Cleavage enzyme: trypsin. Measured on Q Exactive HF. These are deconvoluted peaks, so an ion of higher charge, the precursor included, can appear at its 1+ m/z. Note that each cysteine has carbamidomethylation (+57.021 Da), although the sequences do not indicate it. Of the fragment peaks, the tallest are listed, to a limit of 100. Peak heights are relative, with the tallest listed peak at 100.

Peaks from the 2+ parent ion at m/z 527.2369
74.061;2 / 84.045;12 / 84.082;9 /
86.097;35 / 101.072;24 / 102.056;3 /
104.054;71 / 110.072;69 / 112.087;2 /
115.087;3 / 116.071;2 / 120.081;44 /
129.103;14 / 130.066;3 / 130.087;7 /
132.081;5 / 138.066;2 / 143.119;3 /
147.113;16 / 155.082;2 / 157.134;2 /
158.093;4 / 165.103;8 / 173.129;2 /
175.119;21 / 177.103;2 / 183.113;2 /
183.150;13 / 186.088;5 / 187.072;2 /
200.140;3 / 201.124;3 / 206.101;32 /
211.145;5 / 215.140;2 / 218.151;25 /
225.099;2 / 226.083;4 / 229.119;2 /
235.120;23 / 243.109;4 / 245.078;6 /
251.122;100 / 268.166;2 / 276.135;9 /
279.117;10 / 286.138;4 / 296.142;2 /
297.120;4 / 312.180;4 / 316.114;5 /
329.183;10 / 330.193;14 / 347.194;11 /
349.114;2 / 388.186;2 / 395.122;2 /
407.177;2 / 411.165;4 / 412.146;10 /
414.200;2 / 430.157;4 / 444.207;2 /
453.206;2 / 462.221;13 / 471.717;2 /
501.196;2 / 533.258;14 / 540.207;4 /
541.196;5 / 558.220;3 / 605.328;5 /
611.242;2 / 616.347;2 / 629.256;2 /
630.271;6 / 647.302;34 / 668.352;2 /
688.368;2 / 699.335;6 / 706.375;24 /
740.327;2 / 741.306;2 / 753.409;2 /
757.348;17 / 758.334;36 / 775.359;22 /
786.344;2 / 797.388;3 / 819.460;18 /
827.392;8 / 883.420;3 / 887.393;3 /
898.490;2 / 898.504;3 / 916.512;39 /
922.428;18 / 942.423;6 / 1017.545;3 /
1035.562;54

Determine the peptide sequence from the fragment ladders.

The precursor is at m/z 527.2369, its charge is 2+, and its neutral mass is 1052.459 Da.

Beginning at water plus a proton (19.018), read the y ions from the C-terminus:
y1 147.113: +128.095 = K
y2 218.151: +71.038 = A
y3 347.194: +129.043 = E
y4 462.221: +115.027 = D
y5 533.258: +71.037 = A
y6 647.302: +114.044 = N
y7 775.359: +128.057 = Q
y8 922.428: +147.069 = F
Final y -> MH+: 131.04 = M

For the b series, read from the N-terminus and start from a proton (1.007):
b2 279.117: +278.110 = tentatively D + Y, or F + M, order unknown
b3 407.177: +128.060 = Q

Assigned peptide MFQNADEAK, theoretical mass 1052.460 Da.

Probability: 0.99
Annotated peaks:
147.113 y1
218.151 y2
347.194 y3
462.221 y4
533.258 y5
647.302 y6
775.359 y7
388.186 y7 2+
922.428 y8
279.117 b2
407.177 b3
129.103 y1-H2O
130.087 y1-NH3
200.140 y2-H2O
201.124 y2-NH3
329.183 y3-H2O
444.207 y4-H2O
630.271 y6-NH3
757.348 y7-H2O
758.334 y7-NH3
453.206 y8-NH3 2+
251.122 a2
158.093 internal-NA-CO
186.088 internal-NA
187.072 internal-AD
243.109 internal-QN
245.078 internal-DE
276.135 internal-FQ
316.114 internal-ADE
430.157 internal-NADE
84.045 imm(E-H2O)
84.082 imm(K-NH3)
101.072 imm(Q)
102.056 imm(E)
104.054 imm(M)
120.081 imm(F)